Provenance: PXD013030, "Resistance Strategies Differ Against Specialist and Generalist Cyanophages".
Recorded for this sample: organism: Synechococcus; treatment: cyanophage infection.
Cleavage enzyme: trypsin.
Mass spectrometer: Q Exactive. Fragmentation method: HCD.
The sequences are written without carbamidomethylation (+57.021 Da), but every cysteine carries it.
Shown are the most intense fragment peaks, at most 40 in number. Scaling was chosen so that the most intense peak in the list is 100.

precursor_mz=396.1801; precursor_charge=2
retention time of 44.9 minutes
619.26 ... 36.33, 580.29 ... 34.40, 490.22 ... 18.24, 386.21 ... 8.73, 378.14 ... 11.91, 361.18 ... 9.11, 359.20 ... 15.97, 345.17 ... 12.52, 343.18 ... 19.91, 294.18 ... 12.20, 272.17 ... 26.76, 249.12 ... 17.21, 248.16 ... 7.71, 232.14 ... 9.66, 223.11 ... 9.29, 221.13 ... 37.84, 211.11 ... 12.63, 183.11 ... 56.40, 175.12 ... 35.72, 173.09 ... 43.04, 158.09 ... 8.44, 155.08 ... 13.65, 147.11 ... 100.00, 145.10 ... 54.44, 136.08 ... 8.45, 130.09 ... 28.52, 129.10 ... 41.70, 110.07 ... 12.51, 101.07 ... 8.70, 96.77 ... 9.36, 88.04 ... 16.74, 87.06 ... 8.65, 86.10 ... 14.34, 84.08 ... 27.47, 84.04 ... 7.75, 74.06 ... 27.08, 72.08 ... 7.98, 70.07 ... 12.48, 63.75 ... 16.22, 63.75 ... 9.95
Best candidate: TAEEEGR (high)
PTMs: none
Molecular formula: C30H50N10O15
Mass error: -0.1 ppm
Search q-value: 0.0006
Measured neutral mass: 790.346 Da
Peak identities: 74.06 [a1+], 84.04 [Imm-E-H2O], 145.10 [a2+], 155.08 [b2-H2O+], 158.09 [y1-NH3+], 173.09 [b2+], 175.12 [y1+], 232.14 [y2+], 361.18 [y3+], 490.22 [y4+], 619.26 [y5+]